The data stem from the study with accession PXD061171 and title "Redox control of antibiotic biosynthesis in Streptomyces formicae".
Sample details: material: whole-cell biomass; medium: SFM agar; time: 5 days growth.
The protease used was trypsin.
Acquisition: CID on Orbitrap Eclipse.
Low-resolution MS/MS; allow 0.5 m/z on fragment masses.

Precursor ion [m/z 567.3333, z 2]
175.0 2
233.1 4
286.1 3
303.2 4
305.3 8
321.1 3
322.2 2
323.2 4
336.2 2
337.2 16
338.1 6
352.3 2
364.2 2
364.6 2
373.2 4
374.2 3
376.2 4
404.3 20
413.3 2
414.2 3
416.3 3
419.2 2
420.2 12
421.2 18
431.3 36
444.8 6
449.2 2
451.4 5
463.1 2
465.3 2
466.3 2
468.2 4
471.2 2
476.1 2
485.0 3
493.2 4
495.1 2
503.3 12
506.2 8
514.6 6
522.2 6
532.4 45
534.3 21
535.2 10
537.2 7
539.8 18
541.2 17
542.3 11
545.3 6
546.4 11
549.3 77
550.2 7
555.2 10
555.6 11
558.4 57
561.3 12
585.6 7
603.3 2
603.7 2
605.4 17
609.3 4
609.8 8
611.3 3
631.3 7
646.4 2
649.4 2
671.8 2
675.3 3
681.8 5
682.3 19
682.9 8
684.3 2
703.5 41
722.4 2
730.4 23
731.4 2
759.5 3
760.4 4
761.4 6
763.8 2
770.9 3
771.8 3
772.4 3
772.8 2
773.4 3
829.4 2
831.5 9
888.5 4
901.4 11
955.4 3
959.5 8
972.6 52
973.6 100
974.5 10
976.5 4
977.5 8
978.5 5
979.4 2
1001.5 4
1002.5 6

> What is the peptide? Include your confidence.
[TMTpro]-VVAEQGAR [0.99]

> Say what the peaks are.
558.4 is precursor-H2O++ | 703.5 is b4 | 431.3 is y4 | 730.4 is y7 | 404.3 is b1 | 503.3 is b2 | 546.4 is a3 | 831.5 is b5 | 959.5 is b7 | 631.3 is y6 | 376.2 is a1 | 888.5 is b6 | 303.2 is y3 | 286.1 is y3-NH3 | 175.0 is y1 | 731.4 is y7 iso1

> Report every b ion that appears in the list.
b1, b2, b4, b5, b6 and b7.

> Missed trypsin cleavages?
Zero missed sites.

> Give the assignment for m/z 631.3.
The peak at m/z 631.3 is y6: the last 6 residues (AEQGAR), charge 1+.

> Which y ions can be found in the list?
y1, y3, y4, y6 and y7.